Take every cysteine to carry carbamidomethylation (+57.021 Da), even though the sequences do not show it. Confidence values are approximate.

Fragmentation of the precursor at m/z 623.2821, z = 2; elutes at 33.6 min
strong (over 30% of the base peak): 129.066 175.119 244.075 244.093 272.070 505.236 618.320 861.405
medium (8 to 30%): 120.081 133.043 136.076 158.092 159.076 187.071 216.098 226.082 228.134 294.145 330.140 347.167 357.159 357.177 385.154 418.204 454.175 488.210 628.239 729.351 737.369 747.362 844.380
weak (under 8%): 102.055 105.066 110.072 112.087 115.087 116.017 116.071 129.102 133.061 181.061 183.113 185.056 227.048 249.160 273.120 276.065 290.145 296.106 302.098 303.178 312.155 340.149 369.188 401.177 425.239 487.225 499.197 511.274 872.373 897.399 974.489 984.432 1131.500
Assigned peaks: immonium E (102.055) | immonium R-NH3 (112.087) | int(AG) (129.066) | immonium C(cam) (133.043) | y1-NH3 (158.092) | int(SA) (159.076) | y1 (175.119) | int(SAG) (216.098) | int(NE-H2O) (226.082) | int(IN) (228.134) | a2 (244.075) | int(NE) (244.093) | b2 (272.070) | y2-NH3 (273.120) | y2 (290.145) | y3-NH3 (330.140) | y3 (347.167) | a3 (357.159) | int(INE) (357.177) | b3 (385.154) | y4-NH3 (401.177) | y4 (418.204) | y5-H2O (487.225) | y5-NH3 (488.210) | b4 (499.197) | y5 (505.236) | y6 (618.320) | b5 (628.239) | y7-H2O (729.351) | y7 (747.362) | y8-NH3 (844.380) | y8 (861.405) | y9 (974.489)
ID: [-17.0265]-QCINEISAGDR
Confidence: confident, 99%
Close rivals: none
Calculated monoisotopic mass: 1244.5456 Da | Precursor mass error: +3.3 ppm | Intensity explained: 78% | Cleavages seen: 9 of 10 | From protein: Secretoglobin family 1A member 1 (LOC102150542, A0A3Q2HLK8) | Residues: 64-74 | Neutral mass: 1244.550 Da

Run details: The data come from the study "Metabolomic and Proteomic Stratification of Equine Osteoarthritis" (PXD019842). The sample was taken from Equus caballus. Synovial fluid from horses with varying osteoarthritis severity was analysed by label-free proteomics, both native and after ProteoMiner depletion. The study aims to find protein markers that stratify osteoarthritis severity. Conditions of this sample: material: synovial fluid; extract: native (no depletion). Cleavage enzyme: trypsin. Analysis was carried out on Q Exactive.